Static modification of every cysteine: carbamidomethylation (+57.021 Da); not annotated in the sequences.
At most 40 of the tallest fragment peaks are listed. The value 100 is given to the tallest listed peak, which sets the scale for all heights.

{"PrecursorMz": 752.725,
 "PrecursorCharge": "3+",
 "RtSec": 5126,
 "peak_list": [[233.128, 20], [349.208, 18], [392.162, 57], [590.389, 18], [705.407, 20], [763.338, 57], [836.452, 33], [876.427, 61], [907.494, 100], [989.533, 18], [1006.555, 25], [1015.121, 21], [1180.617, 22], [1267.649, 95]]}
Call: MPYVGTNILSSSVAMDKITTK
Reliability: very high, 99%
Modifications: none
Chemical formula: C98H166N24O32S2
Matched intensity: 93%
Backbone bonds with an ion: 11 of 20
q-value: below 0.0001
Protein: D-alanine--D-alanine ligase (ddl, A0AAX1JZC3)
Species: Streptococcus mutans
Fragment matches: 349.208: y3 | 590.389: y5 | 705.407: y6 | 836.452: y7 | 907.494: y8 | 1006.555: y9 | 1180.617: y11 | 1267.649: y12 | 392.162: b3 | 763.338: b7 | 876.427: b8 | 989.533: y9-NH3

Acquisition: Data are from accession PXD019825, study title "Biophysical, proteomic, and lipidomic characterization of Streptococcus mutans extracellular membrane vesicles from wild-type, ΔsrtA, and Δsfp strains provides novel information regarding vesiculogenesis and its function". This one is from Streptococcus mutans serotype C. Sample details: material: cytoplasmic membrane; medium: Terleckyj defined medium; genotype: sfp deletion. The peptides result from digestion with trypsin. The instrument used was Q Exactive HF.